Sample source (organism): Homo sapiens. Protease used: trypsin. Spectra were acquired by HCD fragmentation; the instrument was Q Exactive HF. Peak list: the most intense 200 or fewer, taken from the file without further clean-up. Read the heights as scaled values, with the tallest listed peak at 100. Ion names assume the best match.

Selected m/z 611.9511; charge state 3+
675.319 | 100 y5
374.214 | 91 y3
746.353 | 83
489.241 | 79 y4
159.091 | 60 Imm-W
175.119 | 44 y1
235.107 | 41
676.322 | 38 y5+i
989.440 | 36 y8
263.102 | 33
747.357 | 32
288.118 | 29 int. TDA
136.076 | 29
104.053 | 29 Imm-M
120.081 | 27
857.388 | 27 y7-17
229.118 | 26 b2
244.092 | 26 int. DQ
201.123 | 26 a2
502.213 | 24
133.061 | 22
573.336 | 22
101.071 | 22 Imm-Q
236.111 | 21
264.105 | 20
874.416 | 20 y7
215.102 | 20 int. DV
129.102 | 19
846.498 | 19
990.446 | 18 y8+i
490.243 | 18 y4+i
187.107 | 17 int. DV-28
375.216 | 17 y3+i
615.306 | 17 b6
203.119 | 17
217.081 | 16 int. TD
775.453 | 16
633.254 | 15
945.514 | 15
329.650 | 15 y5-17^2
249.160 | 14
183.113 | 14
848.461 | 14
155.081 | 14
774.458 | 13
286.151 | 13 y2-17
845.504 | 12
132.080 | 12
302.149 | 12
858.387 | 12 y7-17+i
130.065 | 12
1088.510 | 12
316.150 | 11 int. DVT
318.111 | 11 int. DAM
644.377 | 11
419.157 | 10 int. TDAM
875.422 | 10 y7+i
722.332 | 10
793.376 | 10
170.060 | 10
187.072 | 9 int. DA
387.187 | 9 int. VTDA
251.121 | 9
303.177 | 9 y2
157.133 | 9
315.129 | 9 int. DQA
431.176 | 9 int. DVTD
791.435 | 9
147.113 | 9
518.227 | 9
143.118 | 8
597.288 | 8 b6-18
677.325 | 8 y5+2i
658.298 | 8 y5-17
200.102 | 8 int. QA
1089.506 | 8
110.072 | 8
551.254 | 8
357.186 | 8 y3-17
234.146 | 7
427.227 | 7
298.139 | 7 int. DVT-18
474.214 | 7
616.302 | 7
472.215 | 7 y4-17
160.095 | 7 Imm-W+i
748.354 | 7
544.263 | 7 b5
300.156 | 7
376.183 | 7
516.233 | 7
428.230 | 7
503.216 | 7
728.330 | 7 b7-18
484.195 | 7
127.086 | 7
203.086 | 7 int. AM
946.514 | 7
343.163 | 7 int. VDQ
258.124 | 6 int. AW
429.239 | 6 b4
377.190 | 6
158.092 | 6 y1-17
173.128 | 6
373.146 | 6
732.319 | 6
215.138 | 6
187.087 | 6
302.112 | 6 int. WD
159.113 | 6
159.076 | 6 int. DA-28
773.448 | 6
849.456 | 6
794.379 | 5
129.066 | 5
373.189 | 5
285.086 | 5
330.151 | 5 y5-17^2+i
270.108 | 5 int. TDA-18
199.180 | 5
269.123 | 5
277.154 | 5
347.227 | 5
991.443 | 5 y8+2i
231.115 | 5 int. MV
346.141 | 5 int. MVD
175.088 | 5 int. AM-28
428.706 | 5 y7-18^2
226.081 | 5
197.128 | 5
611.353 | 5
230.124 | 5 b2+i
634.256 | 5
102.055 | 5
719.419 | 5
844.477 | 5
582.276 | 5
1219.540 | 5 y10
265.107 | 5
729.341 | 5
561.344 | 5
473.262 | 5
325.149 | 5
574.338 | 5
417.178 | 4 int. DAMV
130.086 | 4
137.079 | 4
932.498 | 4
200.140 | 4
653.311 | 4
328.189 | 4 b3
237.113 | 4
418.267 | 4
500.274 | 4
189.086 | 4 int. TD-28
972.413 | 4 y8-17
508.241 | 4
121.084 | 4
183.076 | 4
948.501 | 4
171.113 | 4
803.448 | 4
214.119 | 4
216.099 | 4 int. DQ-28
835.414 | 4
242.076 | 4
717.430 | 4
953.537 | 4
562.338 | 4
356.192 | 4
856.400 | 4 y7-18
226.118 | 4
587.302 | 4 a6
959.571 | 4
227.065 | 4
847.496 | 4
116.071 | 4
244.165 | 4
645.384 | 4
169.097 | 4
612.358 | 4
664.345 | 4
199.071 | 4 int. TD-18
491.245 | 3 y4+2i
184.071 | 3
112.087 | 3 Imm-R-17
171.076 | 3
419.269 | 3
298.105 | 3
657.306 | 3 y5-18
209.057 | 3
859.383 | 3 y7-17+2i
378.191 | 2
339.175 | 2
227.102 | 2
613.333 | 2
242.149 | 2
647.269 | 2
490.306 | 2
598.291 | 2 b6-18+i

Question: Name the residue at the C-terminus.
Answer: That is arginine (R).

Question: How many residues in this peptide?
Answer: 16 amino acid residues.

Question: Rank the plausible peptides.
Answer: IDVTDAMVDQAWDAQR
Assignment confidence: confident, 99%

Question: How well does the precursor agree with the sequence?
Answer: The calculated m/z is 611.9527, so the error is -2.6 ppm.

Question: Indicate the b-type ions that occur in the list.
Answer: b2, b3, b4, b5 and b6.

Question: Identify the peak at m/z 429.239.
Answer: Ion: b4. m/z: 429.239. Corresponds to the first 4 residues (IDVT), charge 1+.